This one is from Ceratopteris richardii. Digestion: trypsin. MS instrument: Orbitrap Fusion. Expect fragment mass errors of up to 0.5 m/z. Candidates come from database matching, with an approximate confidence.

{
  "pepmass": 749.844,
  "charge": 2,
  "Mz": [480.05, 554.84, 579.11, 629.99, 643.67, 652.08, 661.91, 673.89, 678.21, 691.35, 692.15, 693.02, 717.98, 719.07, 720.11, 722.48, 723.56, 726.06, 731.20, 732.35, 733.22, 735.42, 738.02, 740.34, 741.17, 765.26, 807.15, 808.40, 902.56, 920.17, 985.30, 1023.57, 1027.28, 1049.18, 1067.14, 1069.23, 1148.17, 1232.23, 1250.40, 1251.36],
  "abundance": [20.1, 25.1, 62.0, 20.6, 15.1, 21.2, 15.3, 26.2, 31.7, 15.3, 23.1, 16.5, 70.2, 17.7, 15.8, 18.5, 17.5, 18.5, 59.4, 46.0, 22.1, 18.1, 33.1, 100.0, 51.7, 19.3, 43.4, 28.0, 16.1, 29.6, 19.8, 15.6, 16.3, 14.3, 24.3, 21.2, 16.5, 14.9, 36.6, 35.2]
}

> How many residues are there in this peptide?
13 amino acid residues.

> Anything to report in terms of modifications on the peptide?
Yes, oxidation on M2 and oxidation on M12.

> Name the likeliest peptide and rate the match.
TM(ox)SNELEVVEGM(ox)K
How sure: confident, 99%

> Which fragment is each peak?
p-H2O(2+) (740.34) | y5 (579.11) | y7 (807.15) | y11 (1250.40) | y11 iso1 (1251.36) | y6 (678.21) | b8 (920.17) | b6 (692.15) | y4 (480.05)